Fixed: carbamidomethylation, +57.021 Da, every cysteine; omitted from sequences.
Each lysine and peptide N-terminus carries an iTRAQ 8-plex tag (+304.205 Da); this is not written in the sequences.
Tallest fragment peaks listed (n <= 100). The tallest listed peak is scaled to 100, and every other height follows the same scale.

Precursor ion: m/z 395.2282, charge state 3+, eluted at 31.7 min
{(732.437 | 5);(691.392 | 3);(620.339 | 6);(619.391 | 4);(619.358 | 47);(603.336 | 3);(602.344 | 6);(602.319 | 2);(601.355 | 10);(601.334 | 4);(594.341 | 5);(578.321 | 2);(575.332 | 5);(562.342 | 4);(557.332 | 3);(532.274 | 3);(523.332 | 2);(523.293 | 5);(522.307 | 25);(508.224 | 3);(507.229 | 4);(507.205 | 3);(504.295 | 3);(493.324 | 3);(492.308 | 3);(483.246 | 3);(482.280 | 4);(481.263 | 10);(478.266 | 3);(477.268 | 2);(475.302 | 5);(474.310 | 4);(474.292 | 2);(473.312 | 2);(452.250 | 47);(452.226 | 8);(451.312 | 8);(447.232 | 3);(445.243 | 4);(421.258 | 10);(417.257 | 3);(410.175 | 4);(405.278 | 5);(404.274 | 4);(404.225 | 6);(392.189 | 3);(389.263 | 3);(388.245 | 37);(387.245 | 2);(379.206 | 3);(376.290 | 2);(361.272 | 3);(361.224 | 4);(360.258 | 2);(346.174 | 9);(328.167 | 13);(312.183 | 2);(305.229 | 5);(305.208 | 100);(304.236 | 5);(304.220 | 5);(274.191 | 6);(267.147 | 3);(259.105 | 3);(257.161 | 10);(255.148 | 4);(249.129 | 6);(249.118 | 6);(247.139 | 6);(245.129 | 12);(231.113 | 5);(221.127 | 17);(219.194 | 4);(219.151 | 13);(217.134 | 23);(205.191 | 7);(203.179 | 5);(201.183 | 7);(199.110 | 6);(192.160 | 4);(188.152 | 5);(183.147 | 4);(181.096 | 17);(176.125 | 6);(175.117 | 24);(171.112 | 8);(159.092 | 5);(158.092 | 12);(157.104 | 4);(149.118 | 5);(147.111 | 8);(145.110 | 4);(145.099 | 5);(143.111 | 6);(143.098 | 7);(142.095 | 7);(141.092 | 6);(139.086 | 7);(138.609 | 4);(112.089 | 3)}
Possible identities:
1. M(+15.99)LPTFVR: very strong
Matched intensity: 26%; Measured neutral mass: 1182.663 Da
Peak identities: y1 at 175.117, y2 at 274.191, y3 at 421.258, y4 at 522.307, y5 at 619.358, y6 at 732.437, b1 at 452.250, y1-NH3 at 158.092, y2-NH3 at 257.161, y3-NH3 at 404.225, y4-H2O at 504.295, y5-H2O at 601.355

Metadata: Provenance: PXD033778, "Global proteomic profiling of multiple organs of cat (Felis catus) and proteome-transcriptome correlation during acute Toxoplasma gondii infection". The origin of the sample is Felis catus. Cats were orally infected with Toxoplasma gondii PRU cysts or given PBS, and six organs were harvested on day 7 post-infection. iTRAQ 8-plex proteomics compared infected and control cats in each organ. Sample details: time: 7 days post-infection. Digestion protease: trypsin. The mass spectrometer was TripleTOF 5600.